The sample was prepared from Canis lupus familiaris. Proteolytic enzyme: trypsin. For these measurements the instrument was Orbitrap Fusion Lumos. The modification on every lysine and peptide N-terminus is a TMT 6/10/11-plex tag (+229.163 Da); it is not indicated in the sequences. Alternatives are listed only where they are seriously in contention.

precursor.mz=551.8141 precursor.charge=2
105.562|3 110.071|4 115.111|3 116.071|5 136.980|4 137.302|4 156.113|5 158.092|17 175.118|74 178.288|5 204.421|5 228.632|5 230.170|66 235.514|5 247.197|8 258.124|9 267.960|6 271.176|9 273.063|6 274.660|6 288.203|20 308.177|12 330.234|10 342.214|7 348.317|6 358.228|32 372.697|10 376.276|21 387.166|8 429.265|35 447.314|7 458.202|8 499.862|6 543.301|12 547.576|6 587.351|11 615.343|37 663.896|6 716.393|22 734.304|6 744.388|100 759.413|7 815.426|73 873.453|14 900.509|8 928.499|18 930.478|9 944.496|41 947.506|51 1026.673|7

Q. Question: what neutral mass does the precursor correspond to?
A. 1101.614 Da, where the mass equals 2 times (m/z − 1.00728).

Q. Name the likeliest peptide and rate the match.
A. QAWEAIR 0.98

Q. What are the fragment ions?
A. 158.09 y1-NH3, 175.12 y1, 230.17 tag ion, 258.12 internal-AW, 271.18 y2-NH3, 288.20 y2, 330.23 a1, 342.21 y3-NH3, 358.23 b1, 387.17 internal-AWE, 429.27 b2, 458.20 internal-AWEA, 543.30 precursor-NH3(2+), 587.35 a3, 615.34 b3, 716.39 a4, 744.39 b4, 815.43 b5, 900.51 a6, 928.50 b6

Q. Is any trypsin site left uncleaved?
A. No.